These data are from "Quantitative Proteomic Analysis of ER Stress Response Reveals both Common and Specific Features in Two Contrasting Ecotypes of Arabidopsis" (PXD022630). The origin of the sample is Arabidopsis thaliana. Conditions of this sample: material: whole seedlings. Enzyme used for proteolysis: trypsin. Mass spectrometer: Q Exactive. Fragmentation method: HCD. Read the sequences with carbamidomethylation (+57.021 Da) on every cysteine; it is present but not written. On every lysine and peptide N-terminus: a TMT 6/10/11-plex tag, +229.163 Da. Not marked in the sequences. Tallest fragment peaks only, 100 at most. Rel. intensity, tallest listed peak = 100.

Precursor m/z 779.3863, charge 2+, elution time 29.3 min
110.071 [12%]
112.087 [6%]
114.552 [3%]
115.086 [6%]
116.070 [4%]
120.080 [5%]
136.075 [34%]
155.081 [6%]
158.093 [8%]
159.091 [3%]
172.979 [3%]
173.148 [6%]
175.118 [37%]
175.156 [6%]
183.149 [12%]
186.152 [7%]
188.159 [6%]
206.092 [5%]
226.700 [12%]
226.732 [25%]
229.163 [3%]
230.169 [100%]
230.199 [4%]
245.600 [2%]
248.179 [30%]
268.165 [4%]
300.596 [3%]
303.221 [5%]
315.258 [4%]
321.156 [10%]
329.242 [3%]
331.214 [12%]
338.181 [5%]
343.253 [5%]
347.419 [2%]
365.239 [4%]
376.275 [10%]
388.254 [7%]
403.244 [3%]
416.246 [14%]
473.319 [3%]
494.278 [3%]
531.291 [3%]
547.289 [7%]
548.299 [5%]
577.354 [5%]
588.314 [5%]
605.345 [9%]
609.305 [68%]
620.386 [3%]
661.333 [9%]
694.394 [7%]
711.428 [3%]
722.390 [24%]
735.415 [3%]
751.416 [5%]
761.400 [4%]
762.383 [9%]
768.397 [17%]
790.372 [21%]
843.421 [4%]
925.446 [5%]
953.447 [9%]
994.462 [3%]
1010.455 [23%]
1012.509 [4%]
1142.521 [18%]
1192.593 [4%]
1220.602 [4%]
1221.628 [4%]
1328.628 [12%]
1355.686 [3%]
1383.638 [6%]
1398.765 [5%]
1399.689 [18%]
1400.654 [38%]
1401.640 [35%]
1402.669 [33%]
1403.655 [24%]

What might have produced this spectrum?
- WMNEYGPIYR | 0.99

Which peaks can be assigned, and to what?
Imm-R-17 (112.087), Imm-Y (136.075), y1-17 (158.093), Imm-W (159.091), y1 (175.118), intact tag (230.169), internal GPI (268.165), y2-17 (321.156), y2 (338.181), a1 (388.254), b1 (416.246), y4-17 (531.291), b2 (547.289), b2+i (548.299), y5-17 (588.314), y5 (605.345), b3 (661.333), a4 (762.383), y6 (768.397), b4 (790.372), a5 (925.446), b5 (953.447), y8-17 (994.462), b6 (1010.455), y9 (1142.521), a8 (1192.593), b8 (1220.602), b9 (1383.638)

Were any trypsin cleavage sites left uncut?
None present.

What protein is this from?
Carotene epsilon-monooxygenase, chloroplastic (CYP97C1, Q6TBX7), residues 104 to 113 (other genes whose proteins hold it: 3).

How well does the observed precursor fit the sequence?
Theoretical m/z 779.3897; mass error -4.4 ppm.